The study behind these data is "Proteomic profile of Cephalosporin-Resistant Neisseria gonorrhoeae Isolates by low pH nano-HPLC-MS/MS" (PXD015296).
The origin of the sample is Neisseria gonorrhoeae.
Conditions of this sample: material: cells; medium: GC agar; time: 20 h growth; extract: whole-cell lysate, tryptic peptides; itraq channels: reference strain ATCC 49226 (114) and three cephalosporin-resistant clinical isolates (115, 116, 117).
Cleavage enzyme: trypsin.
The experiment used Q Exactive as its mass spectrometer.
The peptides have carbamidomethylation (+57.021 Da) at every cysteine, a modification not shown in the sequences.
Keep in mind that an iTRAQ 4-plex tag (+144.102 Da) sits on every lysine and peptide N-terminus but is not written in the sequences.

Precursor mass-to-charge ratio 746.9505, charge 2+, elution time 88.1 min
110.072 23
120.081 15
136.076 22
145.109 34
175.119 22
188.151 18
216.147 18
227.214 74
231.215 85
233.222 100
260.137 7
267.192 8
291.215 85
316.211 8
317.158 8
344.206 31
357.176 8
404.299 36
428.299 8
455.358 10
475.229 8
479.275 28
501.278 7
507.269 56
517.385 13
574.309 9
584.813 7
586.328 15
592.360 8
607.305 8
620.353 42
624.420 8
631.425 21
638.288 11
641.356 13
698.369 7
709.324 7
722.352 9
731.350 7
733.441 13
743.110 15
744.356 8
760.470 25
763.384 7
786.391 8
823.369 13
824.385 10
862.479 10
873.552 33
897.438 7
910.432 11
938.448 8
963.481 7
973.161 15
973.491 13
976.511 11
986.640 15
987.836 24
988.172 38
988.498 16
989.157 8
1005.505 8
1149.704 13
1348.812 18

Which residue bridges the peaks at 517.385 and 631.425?
The spacing comes out at 114.040. That corresponds to asparagine (N), residue mass 114.043.

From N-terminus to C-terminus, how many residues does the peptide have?
The peptide is 10 residues long.

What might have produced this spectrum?
1) AQYLLENLLK: very strong

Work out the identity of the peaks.
imm Y 136.076 | whole tag 145.109 | a1 188.151 | b1 216.147 | y1 291.215 | a2 316.211 | b2 344.206 | int LEN 357.176 | y2 404.299 | a3 479.275 | b3 507.269 | y3 517.385 | a4 592.360 | b4 620.353 | y4 631.425 | b5 733.441 | y5 760.470 | b6 862.479 | y6 873.552 | y7 986.640 | y8 1149.704

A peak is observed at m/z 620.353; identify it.
Assignment for m/z 620.353: b4, i.e. the first 4 residues (AQYL), charge 1+.